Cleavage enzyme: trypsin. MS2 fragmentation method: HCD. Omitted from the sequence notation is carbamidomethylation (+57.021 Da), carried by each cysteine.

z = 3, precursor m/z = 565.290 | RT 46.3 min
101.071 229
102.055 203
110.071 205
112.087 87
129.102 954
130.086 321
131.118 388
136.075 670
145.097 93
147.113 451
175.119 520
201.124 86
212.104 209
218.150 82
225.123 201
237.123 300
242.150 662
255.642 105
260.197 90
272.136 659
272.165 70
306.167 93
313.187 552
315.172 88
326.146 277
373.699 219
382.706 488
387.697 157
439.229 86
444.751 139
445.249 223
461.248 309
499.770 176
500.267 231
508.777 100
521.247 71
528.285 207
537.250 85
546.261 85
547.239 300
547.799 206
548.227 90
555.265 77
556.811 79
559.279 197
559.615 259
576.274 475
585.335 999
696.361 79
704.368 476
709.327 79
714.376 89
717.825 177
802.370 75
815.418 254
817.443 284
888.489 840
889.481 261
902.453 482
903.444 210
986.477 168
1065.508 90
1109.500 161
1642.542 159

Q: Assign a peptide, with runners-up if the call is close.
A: RN[Deamidated]KQTYSTEPNNLK
Probability: 95%

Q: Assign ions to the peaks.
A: {"Imm-Q": 101.071, "Imm-E": 102.055, "Imm-R-NH3": 112.087, "y1-H2O": 129.102, "y1-NH3": 130.086, "Imm-Y": 136.075, "y1": 147.113, "b4-H2O(2+)": 255.642, "y2": 260.197, "b2": 272.136, "b5-H2O(2+)": 306.167, "b5(2+)": 315.172, "internal-PNN": 326.146, "b6-H2O(2+)": 387.697, "internal-PNNL": 439.229, "b4": 528.285, "b9-H2O(2+)": 546.261, "b9(2+)": 555.265, "precursor-H2O(3+)": 559.279, "precursor-NH3(3+)": 559.615, "y5": 585.335, "y6-H2O": 696.361, "b12-NH3(2+)": 709.327, "y6": 714.376, "b12(2+)": 717.825, "y7": 815.418, "y8": 902.453, "y9": 1065.508}